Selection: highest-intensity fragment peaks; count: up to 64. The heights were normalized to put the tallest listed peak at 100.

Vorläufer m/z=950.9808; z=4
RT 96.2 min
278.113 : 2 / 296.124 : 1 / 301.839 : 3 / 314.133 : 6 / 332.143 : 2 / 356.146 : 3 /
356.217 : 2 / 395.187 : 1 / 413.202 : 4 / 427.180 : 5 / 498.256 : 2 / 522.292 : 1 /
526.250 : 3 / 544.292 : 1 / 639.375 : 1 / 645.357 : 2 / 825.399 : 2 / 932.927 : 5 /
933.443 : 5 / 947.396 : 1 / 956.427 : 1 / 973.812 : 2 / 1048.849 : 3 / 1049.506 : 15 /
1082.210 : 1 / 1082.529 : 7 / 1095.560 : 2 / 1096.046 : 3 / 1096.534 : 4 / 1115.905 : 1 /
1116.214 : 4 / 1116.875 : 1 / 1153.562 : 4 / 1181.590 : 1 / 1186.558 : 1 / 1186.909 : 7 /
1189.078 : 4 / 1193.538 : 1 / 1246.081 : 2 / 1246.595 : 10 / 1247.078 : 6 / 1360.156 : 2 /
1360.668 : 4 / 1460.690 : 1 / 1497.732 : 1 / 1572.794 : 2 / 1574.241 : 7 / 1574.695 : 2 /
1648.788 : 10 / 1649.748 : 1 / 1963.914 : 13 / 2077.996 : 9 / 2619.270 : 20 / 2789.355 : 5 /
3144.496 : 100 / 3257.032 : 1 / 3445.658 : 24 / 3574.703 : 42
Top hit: LIETTVPEEAVKDADILVTDTWVSMGQEAEAQRR, 90%
Formula: C163H266N44O58S; Species: Sordaria macrospora; Neutral mass: 3799.894 Da
Marked peaks:
278.113 : 2 [unassigned] / 296.124 : 1 [unassigned] / 301.839 : 3 [unassigned] / 314.133 : 6 [ETT-H2O internal] / 332.143 : 2 [ETT internal] / 356.146 : 3 [unassigned] /
356.217 : 2 [b3] / 395.187 : 1 [unassigned] / 413.202 : 4 [unassigned] / 427.180 : 5 [PEEA internal] / 498.256 : 2 [unassigned] / 522.292 : 1 [unassigned] /
526.250 : 3 [PEEAV internal] / 544.292 : 1 [unassigned] / 639.375 : 1 [b6-H2O] / 645.357 : 2 [unassigned] / 825.399 : 2 [unassigned] / 932.927 : 5 [y16^2] /
933.443 : 5 [unassigned] / 947.396 : 1 [unassigned] / 956.427 : 1 [unassigned] / 973.812 : 2 [unassigned] / 1048.849 : 3 [y28^3] / 1049.506 : 15 [unassigned] /
1082.210 : 1 [unassigned] / 1082.529 : 7 [unassigned] / 1095.560 : 2 [y19^2] / 1096.046 : 3 [unassigned] / 1096.534 : 4 [unassigned] / 1115.905 : 1 [unassigned] /
1116.214 : 4 [unassigned] / 1116.875 : 1 [unassigned] / 1153.562 : 4 [unassigned] / 1181.590 : 1 [unassigned] / 1186.558 : 1 [unassigned] / 1186.909 : 7 [unassigned] /
1189.078 : 4 [unassigned] / 1193.538 : 1 [unassigned] / 1246.081 : 2 [y22^2] / 1246.595 : 10 [unassigned] / 1247.078 : 6 [unassigned] / 1360.156 : 2 [unassigned] /
1360.668 : 4 [unassigned] / 1460.690 : 1 [unassigned] / 1497.732 : 1 [unassigned] / 1572.794 : 2 [unassigned] / 1574.241 : 7 [unassigned] / 1574.695 : 2 [unassigned] /
1648.788 : 10 [y14] / 1649.748 : 1 [unassigned] / 1963.914 : 13 [y17] / 2077.996 : 9 [unassigned] / 2619.270 : 20 [y23] / 2789.355 : 5 [y25] /
3144.496 : 100 [y28] / 3257.032 : 1 [unassigned] / 3445.658 : 24 [y31] / 3574.703 : 42 [y32]

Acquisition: The sample analysed here came from Sordaria macrospora. Protease: trypsin.